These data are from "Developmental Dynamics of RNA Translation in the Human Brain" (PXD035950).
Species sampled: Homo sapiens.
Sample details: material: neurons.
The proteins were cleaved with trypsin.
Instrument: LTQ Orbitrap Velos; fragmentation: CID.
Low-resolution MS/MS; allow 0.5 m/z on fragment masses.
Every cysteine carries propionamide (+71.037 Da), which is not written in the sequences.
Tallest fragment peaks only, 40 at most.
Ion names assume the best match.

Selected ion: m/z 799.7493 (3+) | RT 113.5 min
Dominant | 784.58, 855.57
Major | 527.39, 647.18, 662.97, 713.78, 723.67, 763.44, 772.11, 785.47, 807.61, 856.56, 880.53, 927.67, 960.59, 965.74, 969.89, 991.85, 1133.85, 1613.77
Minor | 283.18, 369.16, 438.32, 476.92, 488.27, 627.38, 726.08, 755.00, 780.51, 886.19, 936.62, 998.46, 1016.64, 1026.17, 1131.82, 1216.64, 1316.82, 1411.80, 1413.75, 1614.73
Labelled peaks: 784.58 (y7), 855.57 (y8), 527.39 (b5), 772.11 (b15++), 1613.77 (b16), 807.61 (b16++), 969.89 (b19++), 1026.17 (b20++), 1133.85 (b22++), 880.53 (b9-NH3), 936.62 (b10-H2O), 662.97 (b13-H2O++), 1411.80 (b14-H2O), 960.59 (b19-H2O++), 785.47 (y7 isotope), 856.56 (y8 isotope), 1614.73 (b16 isotope)
Best match: ALNVEPDGTGLTCSLAPNIISQL
Confidence: 60%
Close rivals: something unlisted, 40%